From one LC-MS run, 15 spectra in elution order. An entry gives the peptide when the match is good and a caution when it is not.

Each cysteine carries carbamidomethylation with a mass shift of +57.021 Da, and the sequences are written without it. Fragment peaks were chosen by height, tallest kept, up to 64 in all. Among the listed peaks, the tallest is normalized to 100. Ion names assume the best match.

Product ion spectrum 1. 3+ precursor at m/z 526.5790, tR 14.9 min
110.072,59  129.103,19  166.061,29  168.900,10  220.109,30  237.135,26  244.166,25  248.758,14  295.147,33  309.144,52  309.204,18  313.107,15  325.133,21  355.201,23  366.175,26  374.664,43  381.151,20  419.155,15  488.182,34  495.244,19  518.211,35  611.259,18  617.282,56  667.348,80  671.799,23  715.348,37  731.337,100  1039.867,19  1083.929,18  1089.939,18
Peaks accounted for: {"244.166": "y(2) +PK", "731.337": "y(6)", "366.175": "y(6)^2", "237.135": "b(2) +VH", "617.282": "b(6)", "309.144": "b(6)^2", "374.664": "b(7)^2 +M", "129.103": "y(1)-H2O", "355.201": "y(3)-NH3", "381.151": "internal HDAG", "488.182": "internal PM(ox)DQ", "110.072": "H immonium"}
Top hit: VHDAGHMVPM(ox)DQPK
Probability correct: 0.90
Other candidates: nothing close

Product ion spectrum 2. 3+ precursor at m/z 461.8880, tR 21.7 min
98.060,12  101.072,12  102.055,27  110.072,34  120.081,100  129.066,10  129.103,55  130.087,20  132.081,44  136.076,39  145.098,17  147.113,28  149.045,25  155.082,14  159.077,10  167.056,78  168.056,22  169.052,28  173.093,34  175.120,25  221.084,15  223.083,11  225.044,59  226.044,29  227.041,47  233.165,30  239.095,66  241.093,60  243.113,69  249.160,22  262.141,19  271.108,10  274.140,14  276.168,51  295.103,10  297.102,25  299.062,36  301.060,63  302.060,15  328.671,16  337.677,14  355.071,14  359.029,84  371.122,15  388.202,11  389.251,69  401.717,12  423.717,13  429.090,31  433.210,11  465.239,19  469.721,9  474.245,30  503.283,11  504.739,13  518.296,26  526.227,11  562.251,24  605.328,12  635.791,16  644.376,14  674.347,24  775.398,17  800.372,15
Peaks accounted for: {"147.113": "y(1) +K", "262.141": "y(2) +D", "503.283": "y(4) +LQ", "800.372": "y(6) +CH", "504.739": "y(8)^2 +AH", "562.251": "y(9)^2 +D", "635.791": "y(10)^2 +F", "129.103": "y(1)-H2O", "130.087": "y(1)-NH3", "233.165": "a(2)", "101.072": "Q immonium", "110.072": "H immonium", "120.081": "F immonium"}
Top hit: LFDAHCHLQDK
Probability correct: 0.99
Other candidates: nothing close

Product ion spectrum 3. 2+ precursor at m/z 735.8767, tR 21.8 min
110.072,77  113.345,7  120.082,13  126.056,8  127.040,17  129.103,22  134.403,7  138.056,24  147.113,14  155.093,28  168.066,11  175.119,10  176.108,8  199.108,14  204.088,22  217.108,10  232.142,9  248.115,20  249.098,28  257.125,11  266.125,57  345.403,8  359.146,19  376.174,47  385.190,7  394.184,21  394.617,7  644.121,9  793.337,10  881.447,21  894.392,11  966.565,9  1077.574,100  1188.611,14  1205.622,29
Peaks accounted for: {"175.119": "y(1) +R", "881.447": "y(8)", "1077.574": "y(10) +PV", "1205.622": "y(11) +Q", "266.125": "b(2) +HQ", "394.184": "b(3) +Q", "1188.611": "y(11)-NH3", "248.115": "b(2)-H2O", "249.098": "b(2)-NH3", "376.174": "b(3)-H2O", "257.125": "internal QQ", "110.072": "H immonium", "120.082": "F immonium"}
Top hit: HQQPVSNSVTFAR
Probability correct: 0.90
Other candidates: nothing close

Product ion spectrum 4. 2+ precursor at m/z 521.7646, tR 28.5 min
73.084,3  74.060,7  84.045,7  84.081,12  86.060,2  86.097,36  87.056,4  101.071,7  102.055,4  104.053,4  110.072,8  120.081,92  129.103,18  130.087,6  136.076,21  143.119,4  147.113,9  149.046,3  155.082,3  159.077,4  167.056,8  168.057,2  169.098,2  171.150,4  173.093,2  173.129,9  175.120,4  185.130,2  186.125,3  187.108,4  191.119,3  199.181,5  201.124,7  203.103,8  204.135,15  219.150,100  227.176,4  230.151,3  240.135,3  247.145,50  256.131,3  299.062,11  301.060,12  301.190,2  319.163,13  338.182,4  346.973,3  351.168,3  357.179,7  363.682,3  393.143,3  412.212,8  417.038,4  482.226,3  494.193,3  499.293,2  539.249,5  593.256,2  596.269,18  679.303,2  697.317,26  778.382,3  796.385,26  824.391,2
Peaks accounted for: {"147.113": "y(1) +K", "204.135": "y(2) +G", "319.163": "y(3) +D", "482.226": "y(4) +Y", "539.249": "y(5) +G", "596.269": "y(6) +G", "697.317": "y(7) +T", "796.385": "y(8) +V", "247.145": "b(2) +FV", "129.103": "y(1)-H2O", "130.087": "y(1)-NH3", "186.125": "y(2)-H2O", "187.108": "y(2)-NH3", "679.303": "y(7)-H2O", "778.382": "y(8)-H2O", "219.150": "a(2)", "159.077": "internal TG", "173.129": "internal VT-CO", "201.124": "internal VT", "393.143": "internal GGYD", "74.060": "T immonium", "84.081": "K-NH3 immonium", "120.081": "F immonium", "136.076": "Y immonium"}
Top hit: FVVTGGYDGK
Probability correct: 0.99
Other candidates: nothing close

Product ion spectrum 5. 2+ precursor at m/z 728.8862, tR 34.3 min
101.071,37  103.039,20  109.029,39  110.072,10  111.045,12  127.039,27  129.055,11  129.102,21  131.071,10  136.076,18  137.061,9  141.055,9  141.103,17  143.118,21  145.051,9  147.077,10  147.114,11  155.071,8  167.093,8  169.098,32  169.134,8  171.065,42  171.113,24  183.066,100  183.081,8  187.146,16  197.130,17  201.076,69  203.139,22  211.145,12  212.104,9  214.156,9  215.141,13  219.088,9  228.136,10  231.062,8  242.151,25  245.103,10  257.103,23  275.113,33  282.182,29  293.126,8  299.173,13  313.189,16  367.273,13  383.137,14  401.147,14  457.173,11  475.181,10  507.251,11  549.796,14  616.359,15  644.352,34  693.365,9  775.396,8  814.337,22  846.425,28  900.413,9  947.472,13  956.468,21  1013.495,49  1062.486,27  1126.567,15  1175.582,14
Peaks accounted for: {"147.114": "y(1) +K", "846.425": "y(8)", "947.472": "y(9) +T", "1175.582": "y(11) +ID", "693.365": "y(13)^2 +PL", "169.098": "b(2) +AP", "282.182": "b(3) +L", "129.102": "y(1)-H2O", "141.103": "a(2)"}
Top hit: APLIDTPTDTGEVK
Probability correct: 0.90
Other candidates: nothing close

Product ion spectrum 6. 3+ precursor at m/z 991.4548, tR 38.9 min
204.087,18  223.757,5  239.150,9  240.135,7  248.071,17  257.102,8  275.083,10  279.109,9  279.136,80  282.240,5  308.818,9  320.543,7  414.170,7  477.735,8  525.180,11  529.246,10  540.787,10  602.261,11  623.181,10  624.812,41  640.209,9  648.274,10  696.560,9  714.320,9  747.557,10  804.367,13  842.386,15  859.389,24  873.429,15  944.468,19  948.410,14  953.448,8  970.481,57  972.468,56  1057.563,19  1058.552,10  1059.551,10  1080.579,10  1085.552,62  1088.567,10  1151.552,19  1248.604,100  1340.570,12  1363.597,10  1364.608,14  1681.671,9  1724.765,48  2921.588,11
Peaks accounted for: {"279.136": "y(2) +PY", "1151.552": "y(10)", "1248.604": "y(11) +P", "624.812": "y(11)^2", "859.389": "b(8)", "972.468": "b(9) +I", "1085.552": "b(10) +I", "1724.765": "b(15)", "239.150": "b(2)-NH3", "477.735": "b(9)-H2O^2", "1057.563": "a(10)", "248.071": "internal SC", "275.083": "internal CN", "525.180": "internal SCNY", "529.246": "internal PPGNY"}
Top hit: VRCNNGGTIISCNYDPPGNYANQKPY
Probability correct: 0.60
Other candidates: nothing close

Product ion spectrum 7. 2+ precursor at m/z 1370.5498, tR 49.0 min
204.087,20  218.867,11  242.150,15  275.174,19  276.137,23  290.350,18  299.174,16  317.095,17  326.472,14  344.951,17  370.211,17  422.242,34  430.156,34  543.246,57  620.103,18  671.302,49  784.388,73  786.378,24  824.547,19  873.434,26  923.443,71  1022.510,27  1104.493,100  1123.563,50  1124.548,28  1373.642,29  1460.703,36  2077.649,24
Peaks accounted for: {"275.174": "y(2) +QK", "422.242": "y(3) +F", "923.443": "y(7)", "1022.510": "y(8) +V", "1123.563": "y(9) +T", "1373.642": "y(11) +SY", "1460.703": "y(12) +S"}
Top hit: ECSADGGEGDACASSYTVCNNIFQK
Probability correct: 0.90
Other candidates: nothing close

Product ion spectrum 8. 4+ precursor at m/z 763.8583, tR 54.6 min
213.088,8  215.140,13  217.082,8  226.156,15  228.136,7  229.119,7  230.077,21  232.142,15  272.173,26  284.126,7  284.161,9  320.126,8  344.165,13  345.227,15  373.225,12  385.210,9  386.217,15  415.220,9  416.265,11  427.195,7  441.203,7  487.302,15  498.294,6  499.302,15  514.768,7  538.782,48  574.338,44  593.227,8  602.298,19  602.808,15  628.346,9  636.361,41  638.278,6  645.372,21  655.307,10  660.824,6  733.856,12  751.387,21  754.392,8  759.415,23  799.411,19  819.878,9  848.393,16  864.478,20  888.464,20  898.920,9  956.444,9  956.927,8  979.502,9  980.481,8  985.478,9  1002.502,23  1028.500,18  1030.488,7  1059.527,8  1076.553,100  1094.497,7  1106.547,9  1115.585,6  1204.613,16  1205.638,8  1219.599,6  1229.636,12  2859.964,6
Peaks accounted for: {"272.173": "y(2) +PR", "386.217": "y(3) +N", "499.302": "y(4) +L", "636.361": "y(5) +H", "751.387": "y(6) +D", "864.478": "y(7) +I", "979.502": "y(8) +D", "1076.553": "y(9) +P", "538.782": "y(9)^2", "1204.613": "y(11) +GA", "602.808": "y(11)^2", "733.856": "y(13)^2 +FD", "819.878": "y(15)^2 +GD", "848.393": "y(16)^2 +G", "898.920": "y(17)^2 +T", "956.444": "y(18)^2 +D", "230.077": "b(2) +ND", "602.298": "b(5) +PKF", "1059.527": "y(9)-NH3", "213.088": "internal DP", "217.082": "internal DT", "226.156": "internal PK", "228.136": "internal NL", "229.119": "internal LD", "284.126": "internal APD", "320.126": "internal GDF", "373.225": "internal PKF", "427.195": "internal PGTGN", "441.203": "internal PDID", "628.346": "internal PKFPGT"}
Top hit: NDPKFPGTGNLDTGGDFDGAPDIDHLNPR
Probability correct: 0.99
Other candidates: nothing close

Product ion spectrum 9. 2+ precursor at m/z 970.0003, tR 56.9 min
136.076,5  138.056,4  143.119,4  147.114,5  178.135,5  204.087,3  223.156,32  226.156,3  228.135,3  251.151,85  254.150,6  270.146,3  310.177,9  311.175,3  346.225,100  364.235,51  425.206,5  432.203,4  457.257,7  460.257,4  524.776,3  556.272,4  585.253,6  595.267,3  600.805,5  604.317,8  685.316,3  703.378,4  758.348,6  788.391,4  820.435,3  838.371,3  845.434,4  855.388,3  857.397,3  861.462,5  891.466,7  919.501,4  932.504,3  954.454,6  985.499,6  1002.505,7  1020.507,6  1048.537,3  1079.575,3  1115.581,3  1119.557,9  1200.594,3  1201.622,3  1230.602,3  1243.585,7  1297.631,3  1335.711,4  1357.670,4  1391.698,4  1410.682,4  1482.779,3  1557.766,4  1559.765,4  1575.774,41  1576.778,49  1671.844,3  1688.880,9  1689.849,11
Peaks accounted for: {"147.114": "y(1) +K", "310.177": "y(2) +Y", "604.317": "y(4) +FF", "703.378": "y(5) +V", "891.466": "y(7) +ST", "1020.507": "y(8) +E", "1391.698": "y(12)", "1575.774": "y(14) +PS", "788.391": "y(14)^2", "1688.880": "y(15) +I", "251.151": "b(2) +HL", "364.235": "b(3) +I", "820.435": "b(8)", "919.501": "b(9) +V", "460.257": "b(9)^2", "1048.537": "b(10) +E", "524.776": "b(10)^2", "1335.711": "b(13) +STV", "1482.779": "b(14) +F", "1002.505": "y(8)-H2O", "1557.766": "y(14)-H2O", "1671.844": "y(15)-NH3", "346.225": "b(3)-H2O", "223.156": "a(2)", "556.272": "internal PSSNAV", "136.076": "Y immonium", "1576.778": "y(14) isotope"}
Top hit: HLIPSSNAVESTVFFYK
Probability correct: 0.99
Other candidates: nothing close

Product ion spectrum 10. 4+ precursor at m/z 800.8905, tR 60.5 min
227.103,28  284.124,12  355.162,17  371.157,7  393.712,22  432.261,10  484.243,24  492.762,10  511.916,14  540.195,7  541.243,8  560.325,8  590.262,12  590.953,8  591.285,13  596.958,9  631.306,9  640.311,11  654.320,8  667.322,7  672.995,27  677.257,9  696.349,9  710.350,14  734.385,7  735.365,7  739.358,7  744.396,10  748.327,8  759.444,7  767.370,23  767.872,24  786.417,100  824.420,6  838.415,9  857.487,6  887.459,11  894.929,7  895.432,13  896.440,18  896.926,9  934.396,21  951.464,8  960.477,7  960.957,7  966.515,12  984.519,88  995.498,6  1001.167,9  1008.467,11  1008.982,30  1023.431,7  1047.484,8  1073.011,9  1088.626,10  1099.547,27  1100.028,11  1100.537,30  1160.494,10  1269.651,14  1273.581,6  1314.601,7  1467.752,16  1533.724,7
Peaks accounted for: {"432.261": "y(3) +WVK", "560.325": "y(4) +Q", "786.417": "y(6) +PE", "393.712": "y(6)^2", "887.459": "y(7) +T", "984.519": "y(8) +P", "492.762": "y(8)^2", "1099.547": "y(9) +D", "1269.651": "y(11) +GI", "1467.752": "y(13) +PT", "734.385": "y(13)^2", "966.515": "y(8)-H2O", "484.243": "y(8)-NH3^2", "1100.028": "b(21)-H2O^2", "284.124": "internal PEG", "355.162": "internal PEQ", "371.157": "internal PEGS", "541.243": "internal PEQW", "631.306": "internal PEGSFI", "640.311": "internal PEQWV", "1100.537": "b(21)-H2O^2 isotope"}
Top hit: EAPEGSFILLHGCAHNPTGIDPTPEQWVK
Probability correct: 0.90
Other candidates: nothing close

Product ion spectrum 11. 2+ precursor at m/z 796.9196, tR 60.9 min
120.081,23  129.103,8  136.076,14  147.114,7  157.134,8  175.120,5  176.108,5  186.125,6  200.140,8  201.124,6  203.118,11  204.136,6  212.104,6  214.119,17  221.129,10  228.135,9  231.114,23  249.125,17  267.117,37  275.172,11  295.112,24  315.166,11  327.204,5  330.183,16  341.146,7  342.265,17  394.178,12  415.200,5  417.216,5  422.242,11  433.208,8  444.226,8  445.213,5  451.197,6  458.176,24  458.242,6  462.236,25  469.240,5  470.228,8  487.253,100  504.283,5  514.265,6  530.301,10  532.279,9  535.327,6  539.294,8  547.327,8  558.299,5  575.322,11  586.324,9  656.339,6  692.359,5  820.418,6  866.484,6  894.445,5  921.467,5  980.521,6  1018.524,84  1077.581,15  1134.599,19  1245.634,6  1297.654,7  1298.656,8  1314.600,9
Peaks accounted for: {"147.114": "y(1) +K", "487.253": "y(4) +PNE", "586.324": "y(5) +V", "820.418": "y(7) +SF", "921.467": "y(8) +T", "1018.524": "y(9) +P", "1245.634": "y(11) +NI", "249.125": "b(2) +FT", "462.236": "b(4) +VN", "575.322": "b(5) +I", "129.103": "y(1)-H2O", "469.240": "y(4)-H2O", "470.228": "y(4)-NH3", "231.114": "b(2)-H2O", "330.183": "b(3)-H2O", "444.226": "b(4)-H2O", "445.213": "b(4)-NH3", "558.299": "b(5)-NH3", "221.129": "a(2)", "547.327": "a(5)", "186.125": "internal VN-CO", "200.140": "internal NI-CO", "201.124": "internal TV", "212.104": "internal PN", "214.119": "internal VN", "228.135": "internal NI", "315.166": "internal TVN", "327.204": "internal VNI", "341.146": "internal PNE", "433.208": "internal PTSF", "458.242": "internal FVPN", "532.279": "internal PTSFV", "120.081": "F immonium"}
Top hit: FTVNIPTSFVPNEK
Probability correct: 0.99
Other candidates: nothing close
Probable second peptide in the scan: M(ox)FYGPGGPYALFAGK (2+, m/z 796.38): y(2) 204.136, y(3) 275.172, b(2) 295.112, y(4) 422.242, b(3) 458.176, y(5) 535.327, y(8) 866.484, y(10) 980.521, y(11) 1077.581, y(12) 1134.599, y(13) 1297.654

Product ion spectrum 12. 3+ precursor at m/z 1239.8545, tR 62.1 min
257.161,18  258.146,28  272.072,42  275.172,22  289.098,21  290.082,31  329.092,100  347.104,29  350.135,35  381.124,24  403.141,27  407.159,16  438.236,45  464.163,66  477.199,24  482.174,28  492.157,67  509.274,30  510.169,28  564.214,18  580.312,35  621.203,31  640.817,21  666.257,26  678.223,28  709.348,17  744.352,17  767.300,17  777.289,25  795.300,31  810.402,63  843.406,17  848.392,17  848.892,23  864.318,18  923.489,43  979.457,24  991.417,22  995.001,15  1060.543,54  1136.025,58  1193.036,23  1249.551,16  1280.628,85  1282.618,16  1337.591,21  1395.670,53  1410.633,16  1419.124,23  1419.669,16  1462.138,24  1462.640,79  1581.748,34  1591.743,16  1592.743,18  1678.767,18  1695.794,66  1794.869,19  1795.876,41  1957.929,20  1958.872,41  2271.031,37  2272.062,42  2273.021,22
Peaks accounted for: {"275.172": "y(2) +QK", "438.236": "y(3) +Y", "509.274": "y(4) +A", "580.312": "y(5) +A", "709.348": "y(6) +E", "810.402": "y(7) +T", "923.489": "y(8) +L", "1060.543": "y(9) +H", "1280.628": "y(11) +GY", "640.817": "y(11)^2", "1395.670": "y(12) +D", "1581.748": "y(13) +W", "1695.794": "y(14) +N", "848.392": "y(14)^2", "1794.869": "y(15) +V", "1957.929": "y(16) +Y", "979.457": "y(16)^2", "2271.031": "y(19) +PSE", "1136.025": "y(19)^2", "1193.036": "y(20)^2 +N", "1462.138": "y(24)^2", "290.082": "b(2) +EC", "347.104": "b(3) +G", "510.169": "b(4) +Y", "795.300": "b(7) +EGV", "257.161": "y(2)-H2O", "258.146": "y(2)-NH3", "1678.767": "y(14)-NH3", "272.072": "b(2)-H2O", "329.092": "b(3)-H2O", "492.157": "b(4)-H2O", "621.203": "b(5)-H2O", "678.223": "b(6)-H2O", "777.289": "b(7)-H2O", "864.318": "b(8)-H2O", "482.174": "a(4)", "767.300": "a(7)", "289.098": "internal CQ", "350.135": "internal GYE", "381.124": "internal CGY", "403.141": "internal CQN", "407.159": "internal GYEG", "477.199": "internal PSEY", "848.892": "y(14)^2 isotope", "1462.640": "y(24)^2 isotope"}
Top hit: ECGYEGVSYCQNPSEYVNWDGYHLTEAAYQK
Probability correct: 0.99
Other candidates: nothing close

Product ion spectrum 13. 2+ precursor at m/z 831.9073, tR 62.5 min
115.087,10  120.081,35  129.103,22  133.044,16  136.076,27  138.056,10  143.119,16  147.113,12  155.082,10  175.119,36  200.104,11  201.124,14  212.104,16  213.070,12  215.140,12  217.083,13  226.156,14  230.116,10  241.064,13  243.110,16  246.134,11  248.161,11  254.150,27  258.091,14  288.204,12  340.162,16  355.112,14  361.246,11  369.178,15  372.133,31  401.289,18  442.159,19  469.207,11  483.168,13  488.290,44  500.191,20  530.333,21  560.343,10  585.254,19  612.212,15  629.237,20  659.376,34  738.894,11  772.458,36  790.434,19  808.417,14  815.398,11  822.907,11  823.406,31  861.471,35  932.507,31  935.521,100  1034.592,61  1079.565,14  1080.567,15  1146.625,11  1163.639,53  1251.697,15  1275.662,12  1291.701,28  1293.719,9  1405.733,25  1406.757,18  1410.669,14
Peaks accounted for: {"175.119": "y(1) +R", "288.204": "y(2) +L", "401.289": "y(3) +I", "530.333": "y(4) +E", "659.376": "y(5) +E", "772.458": "y(6) +I", "935.521": "y(7) +Y", "1034.592": "y(8) +V", "1163.639": "y(9) +E", "1291.701": "y(10) +Q", "1405.733": "y(11) +N", "258.091": "b(2) +CP", "372.133": "b(3) +N", "500.191": "b(4) +Q", "629.237": "b(5) +E", "355.112": "b(3)-NH3", "483.168": "b(4)-NH3", "612.212": "b(5)-NH3", "133.044": "a(1)", "822.907": "parent-H2O^2", "823.406": "parent-NH3^2", "212.104": "internal PN", "243.110": "internal NQ", "340.162": "internal PNQ", "469.207": "internal PNQE", "136.076": "Y immonium"}
Top hit: CPNQEVYIEEILR
Probability correct: 0.90
Other candidates: nothing close

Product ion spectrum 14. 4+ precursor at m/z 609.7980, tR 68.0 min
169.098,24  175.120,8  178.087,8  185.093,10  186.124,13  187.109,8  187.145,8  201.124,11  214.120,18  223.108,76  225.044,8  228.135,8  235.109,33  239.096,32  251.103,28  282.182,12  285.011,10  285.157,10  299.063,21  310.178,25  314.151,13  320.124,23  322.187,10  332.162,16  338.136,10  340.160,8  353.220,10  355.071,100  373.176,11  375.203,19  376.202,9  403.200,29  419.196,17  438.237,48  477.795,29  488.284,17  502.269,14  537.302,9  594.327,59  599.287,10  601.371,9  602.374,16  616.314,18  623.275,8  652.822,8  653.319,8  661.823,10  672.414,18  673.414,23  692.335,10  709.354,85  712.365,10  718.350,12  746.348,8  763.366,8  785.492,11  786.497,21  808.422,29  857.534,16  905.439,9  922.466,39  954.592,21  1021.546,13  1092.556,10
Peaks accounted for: {"310.178": "y(2) +YK", "438.237": "y(4) +GA", "537.302": "y(5) +V", "594.327": "y(6) +G", "709.354": "y(7) +D", "808.422": "y(8) +V", "922.466": "y(9) +N", "1021.546": "y(10) +V", "712.365": "y(14)^2", "251.103": "b(2) +SY", "338.136": "b(3) +S", "623.275": "b(6) +VAD", "692.335": "y(7)-NH3", "905.439": "y(9)-NH3", "502.269": "y(10)-H2O^2", "320.124": "b(3)-H2O", "419.196": "b(4)-H2O", "718.350": "b(7)-H2O", "223.108": "a(2)", "169.098": "internal SV-H2O", "185.093": "internal PS", "186.124": "internal VN-CO", "187.109": "internal SV", "214.120": "internal VN", "228.135": "internal LN", "235.109": "internal SF", "285.157": "internal AVN", "314.151": "internal PSF-H2O", "332.162": "internal PSF", "373.176": "internal SVAD", "403.200": "internal PSFA", "616.314": "internal PSFAVN"}
Top hit: SYSVADLNYPSFAVNVDGVGAYK
Probability correct: 0.99
Other candidates: nothing close

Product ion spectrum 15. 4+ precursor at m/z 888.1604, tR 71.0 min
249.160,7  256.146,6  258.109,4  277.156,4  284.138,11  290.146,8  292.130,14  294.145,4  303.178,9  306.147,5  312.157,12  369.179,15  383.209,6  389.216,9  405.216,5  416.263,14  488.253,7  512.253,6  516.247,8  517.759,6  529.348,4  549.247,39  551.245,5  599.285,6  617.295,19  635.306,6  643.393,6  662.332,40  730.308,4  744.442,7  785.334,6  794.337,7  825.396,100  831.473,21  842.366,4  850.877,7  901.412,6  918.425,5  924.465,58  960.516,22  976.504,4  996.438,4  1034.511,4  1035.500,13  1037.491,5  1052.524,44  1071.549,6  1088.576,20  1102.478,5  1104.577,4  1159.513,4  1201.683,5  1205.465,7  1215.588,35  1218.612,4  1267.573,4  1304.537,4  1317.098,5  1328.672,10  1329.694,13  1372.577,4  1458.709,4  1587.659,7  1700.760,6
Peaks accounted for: {"290.146": "y(2) +DR", "389.216": "y(3) +V", "549.247": "y(4) +C", "662.332": "y(5) +L", "825.396": "y(6) +Y", "924.465": "y(7) +V", "1052.524": "y(8) +Q", "1215.588": "y(9) +Y", "1328.672": "y(10) +L", "635.306": "b(6)", "1034.511": "y(8)-H2O", "1035.500": "y(8)-NH3", "517.759": "y(8)-H2O^2", "312.157": "b(3)-H2O", "369.179": "b(4)-H2O", "516.247": "b(5)-H2O", "617.295": "b(6)-H2O", "1102.478": "b(20)-H2O^2", "1159.513": "b(21)-NH3^2", "249.160": "internal LY-CO", "277.156": "internal LY", "292.130": "internal YQ", "306.147": "internal GFT", "383.209": "internal PWV", "405.216": "internal QLY", "512.253": "internal PWVE"}
Top hit: ESIGFTPWVECNRDGSGNSQLYQVYLCVDR
Probability correct: 0.90
Other candidates: nothing close

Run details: The protease used was trypsin. Precursors were fragmented using HCD; instrument: Q Exactive.